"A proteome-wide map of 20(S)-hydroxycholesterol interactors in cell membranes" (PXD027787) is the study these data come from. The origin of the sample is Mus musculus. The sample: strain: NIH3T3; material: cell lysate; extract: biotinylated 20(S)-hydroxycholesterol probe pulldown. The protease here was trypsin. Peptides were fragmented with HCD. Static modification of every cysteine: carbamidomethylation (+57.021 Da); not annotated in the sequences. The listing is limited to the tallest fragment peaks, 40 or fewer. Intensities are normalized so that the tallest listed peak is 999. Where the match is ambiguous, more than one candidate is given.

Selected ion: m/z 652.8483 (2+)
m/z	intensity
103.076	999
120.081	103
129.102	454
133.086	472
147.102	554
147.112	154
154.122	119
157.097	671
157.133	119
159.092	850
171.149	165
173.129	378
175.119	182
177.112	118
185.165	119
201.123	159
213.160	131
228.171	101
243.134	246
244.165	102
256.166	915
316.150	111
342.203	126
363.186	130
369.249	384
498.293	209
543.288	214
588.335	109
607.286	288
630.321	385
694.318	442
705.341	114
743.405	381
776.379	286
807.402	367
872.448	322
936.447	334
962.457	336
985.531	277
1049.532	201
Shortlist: {"[Carbamyl]-LVLELSGEM[Oxidation]VR": "very likely"}
Modified residues: carbamylation on the N-terminus and oxidation on M9; Formula: C55H97N15O19S; Matched intensity: 52%; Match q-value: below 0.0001; Protein: NADH dehydrogenase [ubiquinone] iron-sulfur protein 2, mitochondrial (Ndufs2, Q91WD5); Species: Mus musculus; Observed mass: 1303.682 Da
Annotation:
- a1, 129.102
- b1, 157.097
- y1, 175.119
- a2, 228.171
- b2, 256.166
- int. VLE, 342.203
- b3, 369.249
- b4, 498.293
- y5-CH4SO, 543.288
- y5, 607.286
- y6-CH4SO, 630.321
- y6, 694.318
- y7-CH4SO, 743.405
- y7, 807.402
- y8-CH4SO, 872.448
- y8, 936.447
- y9-CH4SO, 985.531
- y9, 1049.532